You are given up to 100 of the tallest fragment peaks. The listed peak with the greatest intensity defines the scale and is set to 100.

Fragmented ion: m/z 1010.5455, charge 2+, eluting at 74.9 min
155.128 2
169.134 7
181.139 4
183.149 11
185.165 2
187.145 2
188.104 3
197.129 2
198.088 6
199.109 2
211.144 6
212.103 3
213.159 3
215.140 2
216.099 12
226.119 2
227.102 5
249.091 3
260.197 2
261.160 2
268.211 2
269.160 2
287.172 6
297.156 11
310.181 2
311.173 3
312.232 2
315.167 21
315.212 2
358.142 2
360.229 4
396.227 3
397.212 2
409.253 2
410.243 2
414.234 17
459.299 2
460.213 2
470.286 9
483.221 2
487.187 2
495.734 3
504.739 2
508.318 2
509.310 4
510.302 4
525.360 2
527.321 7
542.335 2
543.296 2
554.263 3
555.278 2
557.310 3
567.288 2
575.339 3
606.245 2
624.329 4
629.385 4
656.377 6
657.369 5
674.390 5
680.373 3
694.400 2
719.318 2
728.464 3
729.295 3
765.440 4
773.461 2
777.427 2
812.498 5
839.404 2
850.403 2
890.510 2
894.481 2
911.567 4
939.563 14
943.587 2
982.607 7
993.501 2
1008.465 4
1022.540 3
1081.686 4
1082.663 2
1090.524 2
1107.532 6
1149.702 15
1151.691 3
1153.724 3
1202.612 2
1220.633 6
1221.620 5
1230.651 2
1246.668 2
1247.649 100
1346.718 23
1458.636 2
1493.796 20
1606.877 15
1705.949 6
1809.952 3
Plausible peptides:
- NTVVLFVPQQEAWVVER[Label:13C(6)]	fairly confident
Elemental formula: C87[13C]6H144N24O26
Calculated monoisotopic mass: 2019.0885 Da
Precursor error: -6.0 ppm
Intensity explained: 62%
Bond coverage: 14 of 16
Protein's organism: Homo sapiens
Neutral mass: 2019.076 Da
Annotated peaks: 181.14 y1, 310.18 y2, 409.25 y3, 508.32 y4, 694.40 y5, 765.44 y6, 894.48 y7, 1022.54 y8, 1247.65 y10, 624.33 y10^2, 1346.72 y11, 1493.80 y12, 1606.88 y13, 1705.95 y14, 216.10 b2, 315.17 b3, 414.23 b4, 527.32 b5, 674.39 b6, 773.46 b7, 567.29 y9-17^2, 198.09 b2-18, 297.16 b3-18, 396.23 b4-18, 397.21 b4-17, 509.31 b5-18, 510.30 b5-17, 656.38 b6-18, 657.37 b6-17, 188.10 a2, 287.17 a3, 169.13 internal VP-28, 185.17 internal VL-28, 197.13 internal VP, 213.16 internal VL, 226.12 internal PQ, 261.16 internal LF, 312.23 internal VVL, 360.23 internal VLF, 459.30 internal VVLF, 483.22 internal PQQE, 554.26 internal PQQEA

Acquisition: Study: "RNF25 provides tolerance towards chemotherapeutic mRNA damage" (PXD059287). Species: Homo sapiens. Recorded for this sample: strain: HAP1; material: cells; dose: 5 µM; time: 4 hours; extract: diGly (ubiquitin remnant) peptide enrichment. Enzyme: trypsin. The instrument was Q Exactive Plus, and the fragmentation method was HCD.